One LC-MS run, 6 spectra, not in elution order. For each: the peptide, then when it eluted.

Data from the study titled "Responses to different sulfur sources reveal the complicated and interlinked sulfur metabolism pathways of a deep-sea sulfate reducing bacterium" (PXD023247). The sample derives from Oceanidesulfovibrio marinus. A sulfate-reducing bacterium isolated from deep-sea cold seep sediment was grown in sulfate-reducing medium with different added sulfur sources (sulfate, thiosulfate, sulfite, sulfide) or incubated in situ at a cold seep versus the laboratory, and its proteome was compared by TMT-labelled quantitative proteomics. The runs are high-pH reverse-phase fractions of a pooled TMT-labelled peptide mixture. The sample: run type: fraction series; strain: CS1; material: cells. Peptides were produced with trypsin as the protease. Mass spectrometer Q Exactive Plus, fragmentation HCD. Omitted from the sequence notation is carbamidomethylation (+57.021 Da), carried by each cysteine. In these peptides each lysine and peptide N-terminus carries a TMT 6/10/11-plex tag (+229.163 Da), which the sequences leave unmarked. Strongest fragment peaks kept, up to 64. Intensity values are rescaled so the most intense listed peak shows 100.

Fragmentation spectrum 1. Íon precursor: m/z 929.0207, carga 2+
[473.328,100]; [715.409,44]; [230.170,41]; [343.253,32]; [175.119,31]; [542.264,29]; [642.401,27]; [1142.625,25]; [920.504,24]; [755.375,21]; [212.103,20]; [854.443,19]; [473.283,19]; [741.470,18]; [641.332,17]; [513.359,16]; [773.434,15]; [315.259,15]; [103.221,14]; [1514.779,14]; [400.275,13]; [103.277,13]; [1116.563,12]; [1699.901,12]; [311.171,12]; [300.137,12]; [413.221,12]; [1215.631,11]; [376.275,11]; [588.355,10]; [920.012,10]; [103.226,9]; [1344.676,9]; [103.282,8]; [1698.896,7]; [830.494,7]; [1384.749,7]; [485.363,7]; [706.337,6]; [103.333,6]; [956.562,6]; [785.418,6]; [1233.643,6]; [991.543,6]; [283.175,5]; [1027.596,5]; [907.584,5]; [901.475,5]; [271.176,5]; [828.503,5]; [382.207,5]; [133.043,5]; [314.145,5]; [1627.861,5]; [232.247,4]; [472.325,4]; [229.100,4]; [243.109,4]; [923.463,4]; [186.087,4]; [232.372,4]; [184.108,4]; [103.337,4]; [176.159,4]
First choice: LGLEVSQADLENAIR
Estimated probability: 99%
Assignments:
y1	175.119
y4	473.283
y6	715.409
y8	901.475
y10	1116.563
y11	1215.631
y12	1344.676
y14	1514.779
b1	343.253
b2	400.275
b3	513.359
b4	642.401
b5	741.470
b6	828.503
b7	956.562
b8	1027.596
b9	1142.625
b11	1384.749
y2-NH3	271.176
a1	315.259
a3	485.363
p-H2O^2+	920.012
p-NH3^2+	920.504
int(NA)	186.087
intact tag	230.170
Recorded at 46.8 min

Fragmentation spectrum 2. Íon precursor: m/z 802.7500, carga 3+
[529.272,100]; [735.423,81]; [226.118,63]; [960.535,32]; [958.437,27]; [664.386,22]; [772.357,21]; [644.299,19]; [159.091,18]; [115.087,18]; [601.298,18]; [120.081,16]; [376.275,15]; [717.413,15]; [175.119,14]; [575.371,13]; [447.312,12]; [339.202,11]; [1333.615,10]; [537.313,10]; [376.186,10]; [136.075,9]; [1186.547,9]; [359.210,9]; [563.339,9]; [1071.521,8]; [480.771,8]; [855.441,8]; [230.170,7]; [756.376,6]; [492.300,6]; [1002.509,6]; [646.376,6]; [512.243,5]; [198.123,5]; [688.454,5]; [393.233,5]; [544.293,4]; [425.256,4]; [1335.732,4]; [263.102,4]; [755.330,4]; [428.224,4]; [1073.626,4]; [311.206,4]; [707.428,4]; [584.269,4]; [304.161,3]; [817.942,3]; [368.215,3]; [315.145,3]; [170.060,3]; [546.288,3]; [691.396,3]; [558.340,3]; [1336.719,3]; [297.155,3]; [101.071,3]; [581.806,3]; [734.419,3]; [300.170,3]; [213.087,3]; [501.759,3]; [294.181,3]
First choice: YVATAPQIFDLWQDPQER
Estimated probability: 99%
Assignments:
y1	175.119
y2	304.161
y4	529.272
y5	644.299
y6	772.357
y7	958.437
y8	1071.521
y9	1186.547
y10	1333.615
b1	393.233
b2	492.300
b3	563.339
b4	664.386
b5	735.423
b7	960.535
b8	1073.626
y4-NH3	512.243
y6-NH3	755.330
b4-H2O	646.376
b5-H2O	717.413
a5	707.428
int(PQ-CO)	198.123
int(DP)	213.087
int(PQ)	226.118
int(FD)	263.102
int(APQ)	297.155
int(LW)	300.170
int(WQ)	315.145
int(PQI)	339.202
int(IFD)	376.186
int(PQIFD)	601.298
Q immonium	101.071
F immonium	120.081
Y immonium	136.075
W immonium	159.091
intact tag	230.170
Recorded at 55.9 min

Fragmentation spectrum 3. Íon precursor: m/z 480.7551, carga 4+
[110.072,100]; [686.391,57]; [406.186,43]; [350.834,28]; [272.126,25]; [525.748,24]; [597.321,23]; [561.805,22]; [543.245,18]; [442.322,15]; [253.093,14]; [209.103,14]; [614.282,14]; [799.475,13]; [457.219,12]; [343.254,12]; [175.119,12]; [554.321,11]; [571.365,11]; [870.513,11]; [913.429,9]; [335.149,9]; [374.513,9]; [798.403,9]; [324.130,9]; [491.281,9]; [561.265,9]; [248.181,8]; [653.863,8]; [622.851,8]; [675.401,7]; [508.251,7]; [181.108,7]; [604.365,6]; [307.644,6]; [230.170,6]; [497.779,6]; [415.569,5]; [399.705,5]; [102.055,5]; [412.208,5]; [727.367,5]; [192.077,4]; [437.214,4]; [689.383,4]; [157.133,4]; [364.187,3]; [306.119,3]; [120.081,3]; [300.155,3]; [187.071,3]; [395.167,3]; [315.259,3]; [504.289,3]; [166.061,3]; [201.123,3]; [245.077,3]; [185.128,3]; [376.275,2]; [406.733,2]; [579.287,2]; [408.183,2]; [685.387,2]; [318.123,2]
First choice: LVEDLAHDALAHACR
Estimated probability: 99%
Assignments:
y1	175.119
y2	335.149
y3	406.186
y4	543.245
y4^2+	272.126
y5	614.282
y5^2+	307.644
y6	727.367
y6^2+	364.187
y7	798.403
y7^2+	399.705
y8	913.429
y8^2+	457.219
y9^2+	525.748
y9^3+	350.834
y10^2+	561.265
y10^3+	374.513
y11^3+	412.208
b1	343.254
b2	442.322
b3	571.365
b4	686.391
b5	799.475
b6	870.513
b7^2+	504.289
b8^2+	561.805
b9^2+	597.321
b10^2+	653.863
b11^2+	689.383
y2-NH3	318.123
a1	315.259
int(LA-CO)	157.133
int(AH-CO)	181.108
int(LA)	185.128
int(DA)	187.071
int(AH)	209.103
int(ED)	245.077
int(HD)	253.093
int(DLA)	300.155
int(AHD)	324.130
int(AHDA)	395.167
int(DLAH)	437.214
E immonium	102.055
H immonium	110.072
intact tag	230.170
Recorded at 42.1 min

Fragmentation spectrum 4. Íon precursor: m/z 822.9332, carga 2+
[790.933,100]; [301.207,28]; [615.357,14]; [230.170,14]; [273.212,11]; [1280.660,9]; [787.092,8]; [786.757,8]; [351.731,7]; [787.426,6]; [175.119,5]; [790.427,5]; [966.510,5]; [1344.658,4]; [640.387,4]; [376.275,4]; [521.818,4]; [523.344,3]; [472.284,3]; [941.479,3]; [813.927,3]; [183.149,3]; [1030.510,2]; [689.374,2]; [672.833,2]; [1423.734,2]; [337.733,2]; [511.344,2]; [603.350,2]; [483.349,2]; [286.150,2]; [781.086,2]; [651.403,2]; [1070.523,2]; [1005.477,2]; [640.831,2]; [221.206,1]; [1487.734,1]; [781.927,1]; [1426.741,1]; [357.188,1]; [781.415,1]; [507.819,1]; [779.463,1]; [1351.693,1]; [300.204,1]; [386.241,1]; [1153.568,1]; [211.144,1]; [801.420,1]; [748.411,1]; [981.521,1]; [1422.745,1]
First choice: APIEGM[Oxidation]ADQLAQR
Estimated probability: 98%
Assignments:
y1	175.119
y5	615.357
y7	801.420
y9	1005.477
y12	1344.658
y12^2+	672.833
b1	301.207
b3	511.344
b4	640.387
b8	1030.510
y2-NH3	286.150
y3-NH3	357.188
y9-CH4SO	941.479
y10-CH4SO	1070.523
y12-CH4SO	1280.660
y12-CH4SO^2+	640.831
b8-CH4SO	966.510
a1	273.212
a3	483.349
p-CH4SO^2+	790.933
p-H2O^2+	813.927
intact tag	230.170
Recorded at 24.8 min

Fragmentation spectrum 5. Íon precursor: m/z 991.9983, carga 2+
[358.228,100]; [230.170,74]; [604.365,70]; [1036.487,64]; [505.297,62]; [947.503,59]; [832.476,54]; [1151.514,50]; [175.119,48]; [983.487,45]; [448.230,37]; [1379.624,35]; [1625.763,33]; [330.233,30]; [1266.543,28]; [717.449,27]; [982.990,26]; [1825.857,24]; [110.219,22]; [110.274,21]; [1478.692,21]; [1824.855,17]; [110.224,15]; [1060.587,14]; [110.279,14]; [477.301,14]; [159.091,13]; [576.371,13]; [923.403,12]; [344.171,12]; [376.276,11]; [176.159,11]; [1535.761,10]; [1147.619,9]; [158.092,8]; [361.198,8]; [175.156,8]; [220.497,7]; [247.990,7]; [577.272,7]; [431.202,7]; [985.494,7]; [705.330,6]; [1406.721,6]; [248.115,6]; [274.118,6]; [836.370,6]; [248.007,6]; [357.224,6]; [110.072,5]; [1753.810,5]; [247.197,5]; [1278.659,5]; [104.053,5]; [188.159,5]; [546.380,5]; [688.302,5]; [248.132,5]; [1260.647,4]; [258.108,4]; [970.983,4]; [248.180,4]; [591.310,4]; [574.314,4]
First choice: QFVIDDLSMQESWR
Estimated probability: 99%
Assignments:
y1	175.119
y2	361.198
y3	448.230
y4	577.272
y5	705.330
y6	836.370
y7	923.403
y8	1036.487
y9	1151.514
y10	1266.543
y11	1379.624
y12	1478.692
y13	1625.763
b1	358.228
b2	505.297
b3	604.365
b4	717.449
b5	832.476
b6	947.503
b7	1060.587
b8	1147.619
b9	1278.659
b10	1406.721
b11	1535.761
y1-NH3	158.092
y2-NH3	344.171
y3-NH3	431.202
y5-NH3	688.302
b9-H2O	1260.647
a1	330.233
a2	477.301
a3	576.371
p-H2O^2+	982.990
p-NH3^2+	983.487
int(QE)	258.108
int(SW)	274.118
M immonium	104.053
W immonium	159.091
intact tag	230.170
Recorded at 49.3 min

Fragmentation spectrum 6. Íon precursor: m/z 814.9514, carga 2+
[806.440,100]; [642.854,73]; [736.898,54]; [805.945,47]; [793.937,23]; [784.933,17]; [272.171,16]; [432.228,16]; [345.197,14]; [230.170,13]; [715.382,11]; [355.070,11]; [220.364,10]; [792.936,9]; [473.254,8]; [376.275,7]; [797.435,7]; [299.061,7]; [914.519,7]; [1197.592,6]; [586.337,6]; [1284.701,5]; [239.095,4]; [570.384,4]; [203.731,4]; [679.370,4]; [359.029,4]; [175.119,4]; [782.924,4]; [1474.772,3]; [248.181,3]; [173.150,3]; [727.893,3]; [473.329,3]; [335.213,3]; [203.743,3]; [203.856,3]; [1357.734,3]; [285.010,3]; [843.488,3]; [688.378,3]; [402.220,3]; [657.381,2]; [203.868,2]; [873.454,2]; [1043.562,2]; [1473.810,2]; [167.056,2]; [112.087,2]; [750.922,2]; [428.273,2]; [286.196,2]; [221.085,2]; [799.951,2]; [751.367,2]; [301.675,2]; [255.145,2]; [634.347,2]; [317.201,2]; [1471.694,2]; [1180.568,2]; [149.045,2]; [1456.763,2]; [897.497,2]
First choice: DGAIEASVTQRPR
Estimated probability: 99%
Assignments:
y1	175.119
y2	272.171
y3	428.273
y5	657.381
y7	843.488
y8	914.519
y9	1043.562
y12	1284.701
y12^2+	642.854
b1	345.197
b2	402.220
b3	473.254
b4	586.337
b5	715.382
b7	873.454
b11	1357.734
b11^2+	679.370
b12^2+	727.893
y2-NH3	255.145
y8-NH3	897.497
y12-NH3^2+	634.347
a1	317.201
p-H2O^2+	805.945
p-NH3^2+	806.440
R-NH3 immonium	112.087
intact tag	230.170
Recorded at 17.6 min